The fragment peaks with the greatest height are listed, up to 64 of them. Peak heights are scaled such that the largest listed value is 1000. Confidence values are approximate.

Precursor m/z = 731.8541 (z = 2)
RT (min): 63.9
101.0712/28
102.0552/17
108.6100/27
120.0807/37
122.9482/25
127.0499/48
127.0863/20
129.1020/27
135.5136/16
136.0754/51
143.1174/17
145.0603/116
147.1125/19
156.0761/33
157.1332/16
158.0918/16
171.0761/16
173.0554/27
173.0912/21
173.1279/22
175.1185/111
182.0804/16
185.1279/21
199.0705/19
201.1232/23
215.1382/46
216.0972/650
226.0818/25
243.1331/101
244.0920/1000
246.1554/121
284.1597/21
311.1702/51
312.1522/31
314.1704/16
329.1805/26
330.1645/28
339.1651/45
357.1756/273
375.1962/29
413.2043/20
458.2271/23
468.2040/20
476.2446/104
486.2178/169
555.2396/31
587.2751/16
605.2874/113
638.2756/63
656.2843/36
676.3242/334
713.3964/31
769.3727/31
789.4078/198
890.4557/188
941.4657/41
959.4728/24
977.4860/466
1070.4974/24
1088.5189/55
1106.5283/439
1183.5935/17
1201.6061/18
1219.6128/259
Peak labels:
244.09,b(2)
216.10,a(2)
977.49,y(9)
1106.53,y(10)
676.32,y(6)
357.18,b(3)
1219.61,y(11)
789.41,y(7)
890.46,y(8)
486.22,b(4)
246.16,y(2)
145.06,a(1)
605.29,y(5)
175.12,y(1)
476.24,y(4)
243.13,internal LE
215.14,internal TL
339.17,b(3)-H2O
656.28,b(6)-H2O
769.37,b(7)-H2O
312.15,internal LES-H2O
555.24,b(5)-H2O
375.20,y(3)
330.16,internal LES
329.18,a(3)
226.08,b(2)-H2O
1070.50,b(10)-H2O
959.47,y(9)-H2O
185.13,internal AL
468.20,b(4)-H2O
1201.61,y(11)-H2O
102.06,imm(E)
158.09,y(1)-NH3
587.28,y(5)-H2O
314.17,internal ALE
157.13,internal AL-CO
Match: D(+57.02)ALESTLAETEAR [low]; or (+57.02)-DALESTLAETEAR [low]
These differ only in where the modification sits.
Protein: Keratin, type I cuticular Ha5 (KRT35, Q92764) | Species: Homo sapiens

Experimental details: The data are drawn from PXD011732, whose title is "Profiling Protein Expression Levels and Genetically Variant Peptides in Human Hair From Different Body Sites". Biological source: Homo sapiens. Proteolysis: trypsin. Spectra from Q Exactive, fragmentation method HCD.